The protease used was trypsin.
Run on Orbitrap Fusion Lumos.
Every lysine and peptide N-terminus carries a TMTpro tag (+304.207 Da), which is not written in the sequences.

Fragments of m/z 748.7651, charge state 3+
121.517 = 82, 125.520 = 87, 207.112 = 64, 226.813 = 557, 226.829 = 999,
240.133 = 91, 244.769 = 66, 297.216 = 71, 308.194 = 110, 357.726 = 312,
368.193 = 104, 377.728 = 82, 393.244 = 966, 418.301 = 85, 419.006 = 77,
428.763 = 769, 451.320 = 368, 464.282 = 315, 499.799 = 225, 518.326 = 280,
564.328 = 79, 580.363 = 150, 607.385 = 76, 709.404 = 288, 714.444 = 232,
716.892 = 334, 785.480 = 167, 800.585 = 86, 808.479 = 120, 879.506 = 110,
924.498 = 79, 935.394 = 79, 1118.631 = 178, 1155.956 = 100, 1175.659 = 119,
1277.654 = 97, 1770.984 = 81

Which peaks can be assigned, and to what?
240.133 int AAP | 451.320 y1 | 518.326 b3 | 580.363 y2 | 709.404 y3 | 714.444 b5 | 785.480 b6 | 808.479 y4 | 879.506 y5 | 1118.631 y8 | 1175.659 y9

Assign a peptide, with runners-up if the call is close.
AAAPVAAAAAGPAAAVEEK, very strong

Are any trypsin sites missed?
Missed cleavages: none.